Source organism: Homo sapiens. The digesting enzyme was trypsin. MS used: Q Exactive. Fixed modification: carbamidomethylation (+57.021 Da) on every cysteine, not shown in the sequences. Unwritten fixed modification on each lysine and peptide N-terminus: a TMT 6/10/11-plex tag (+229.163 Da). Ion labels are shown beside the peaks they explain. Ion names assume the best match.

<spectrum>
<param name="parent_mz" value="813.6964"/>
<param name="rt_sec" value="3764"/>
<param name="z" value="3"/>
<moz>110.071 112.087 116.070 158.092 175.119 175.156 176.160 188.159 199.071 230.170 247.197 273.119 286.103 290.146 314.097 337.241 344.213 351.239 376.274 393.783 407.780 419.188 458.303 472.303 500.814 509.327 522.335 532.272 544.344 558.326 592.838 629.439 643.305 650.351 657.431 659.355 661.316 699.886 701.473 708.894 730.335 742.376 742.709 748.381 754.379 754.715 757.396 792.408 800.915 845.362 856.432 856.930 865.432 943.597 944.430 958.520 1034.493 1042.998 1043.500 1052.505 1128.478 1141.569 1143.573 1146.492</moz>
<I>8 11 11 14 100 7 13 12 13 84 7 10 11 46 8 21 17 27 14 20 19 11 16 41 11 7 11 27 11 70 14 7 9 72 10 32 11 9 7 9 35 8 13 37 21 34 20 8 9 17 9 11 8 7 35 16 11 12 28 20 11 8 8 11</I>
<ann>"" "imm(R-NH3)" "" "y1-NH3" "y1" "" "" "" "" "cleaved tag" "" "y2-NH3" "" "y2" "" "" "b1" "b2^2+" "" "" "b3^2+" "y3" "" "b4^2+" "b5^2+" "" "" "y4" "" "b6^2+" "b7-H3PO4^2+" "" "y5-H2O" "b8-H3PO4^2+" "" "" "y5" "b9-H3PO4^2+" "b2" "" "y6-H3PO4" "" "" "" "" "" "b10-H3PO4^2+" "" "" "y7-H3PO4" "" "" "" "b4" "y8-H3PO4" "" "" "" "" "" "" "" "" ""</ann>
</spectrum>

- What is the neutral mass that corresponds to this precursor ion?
  (m/z − 1.00728) × 3 = 2438.067 Da.

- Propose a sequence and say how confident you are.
  1. NKLEGDS[Phospho]DVDS[Phospho]ELEDR, probability 99%